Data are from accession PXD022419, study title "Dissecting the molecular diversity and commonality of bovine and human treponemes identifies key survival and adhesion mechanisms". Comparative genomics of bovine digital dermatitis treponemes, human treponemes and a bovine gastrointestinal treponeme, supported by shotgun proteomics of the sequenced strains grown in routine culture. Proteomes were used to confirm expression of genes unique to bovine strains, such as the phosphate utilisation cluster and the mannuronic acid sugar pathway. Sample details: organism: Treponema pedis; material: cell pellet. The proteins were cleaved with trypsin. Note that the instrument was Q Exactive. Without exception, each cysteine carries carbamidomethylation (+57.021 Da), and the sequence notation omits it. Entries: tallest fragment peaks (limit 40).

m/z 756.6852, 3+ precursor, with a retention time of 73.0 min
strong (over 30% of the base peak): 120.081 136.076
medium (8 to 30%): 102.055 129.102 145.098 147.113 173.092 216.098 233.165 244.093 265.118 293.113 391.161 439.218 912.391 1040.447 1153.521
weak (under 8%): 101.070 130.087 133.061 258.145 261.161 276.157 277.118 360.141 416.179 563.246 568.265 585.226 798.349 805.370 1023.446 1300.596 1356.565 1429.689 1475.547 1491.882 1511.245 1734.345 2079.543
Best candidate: TANEFIEYFIQNTEEYEK (99%)
Mods: none
Chemical formula: C103H146N22O36
Error: +3.0 ppm
Matched intensity: 91%
Bond coverage: 13 of 17
Protein: Band 7 domain-containing protein (TPE_2353, S5ZQA0)
Location: 152-169
Precursor neutral mass: 2267.034 Da
Stretches of unproven order: T1-A2, N3-E4, I6-E7, T13-E14
Fragment matches:
101.070 imm(Q)
102.055 imm(E)
120.081 imm(F)
129.102 y1-H2O
130.087 y1-NH3
136.076 imm(Y)
145.098 a2
147.113 y1
173.092 b2
216.098 internal-NT
233.165 internal-FI-CO
244.093 internal-NE
258.145 y2-H2O
261.161 internal-FI
265.118 internal-EY-CO
276.157 y2
277.118 internal-EF
293.113 internal-EY
360.141 internal-TEE
391.161 y6-NH3++
416.179 b4
439.218 y3
563.246 b5
568.265 y4
798.349 y6
805.370 b7
912.391 y7
1040.447 y8
1153.521 y9
1300.596 y10